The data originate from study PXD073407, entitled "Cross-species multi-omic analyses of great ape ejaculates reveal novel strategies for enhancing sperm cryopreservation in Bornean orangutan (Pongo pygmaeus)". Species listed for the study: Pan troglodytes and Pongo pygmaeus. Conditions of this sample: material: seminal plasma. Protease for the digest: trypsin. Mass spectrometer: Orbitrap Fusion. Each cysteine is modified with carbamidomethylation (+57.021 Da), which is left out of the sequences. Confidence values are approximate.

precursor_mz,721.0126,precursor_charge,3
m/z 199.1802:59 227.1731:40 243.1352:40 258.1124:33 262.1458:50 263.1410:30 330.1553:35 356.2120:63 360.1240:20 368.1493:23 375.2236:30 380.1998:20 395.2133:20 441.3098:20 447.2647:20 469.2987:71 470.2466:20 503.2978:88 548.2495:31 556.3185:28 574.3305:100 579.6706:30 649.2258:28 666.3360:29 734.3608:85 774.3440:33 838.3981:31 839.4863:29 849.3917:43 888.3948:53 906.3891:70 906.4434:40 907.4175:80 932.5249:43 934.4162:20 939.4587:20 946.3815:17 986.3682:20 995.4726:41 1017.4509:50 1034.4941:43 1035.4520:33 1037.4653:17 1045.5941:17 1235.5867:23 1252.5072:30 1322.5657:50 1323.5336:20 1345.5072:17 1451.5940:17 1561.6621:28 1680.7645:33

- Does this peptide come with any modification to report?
  No, nothing to report.

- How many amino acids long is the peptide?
  It has 20 residues.

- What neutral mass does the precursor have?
  Take the m/z, subtract 1.00728, multiply what remains by 3, and you get 2160.016 Da.

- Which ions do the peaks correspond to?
  574.3305 y6, 503.2978 y5, 734.3608 y7, 469.2987 b4, 356.2120 b3, 199.1802 a2, 888.3948 y9-H2O, 262.1458 y2, 1017.4509 y10-NH3, 1322.5657 y13, 849.3917 y8, 227.1731 b2, 243.1352 internal LE, 839.4863 b7, 556.3185 y6-H2O, 1561.6621 y15-H2O, 441.3098 a4, 1451.5940 y14

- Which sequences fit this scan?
  LLELLQEAGCQGDCAGALSR 0.99

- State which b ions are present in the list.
  b2, b3, b4 and b7.

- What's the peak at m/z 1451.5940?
  m/z 1451.5940 represents y14, namely the last 14 residues (EAGCQGDCAGALSR), charge 1+.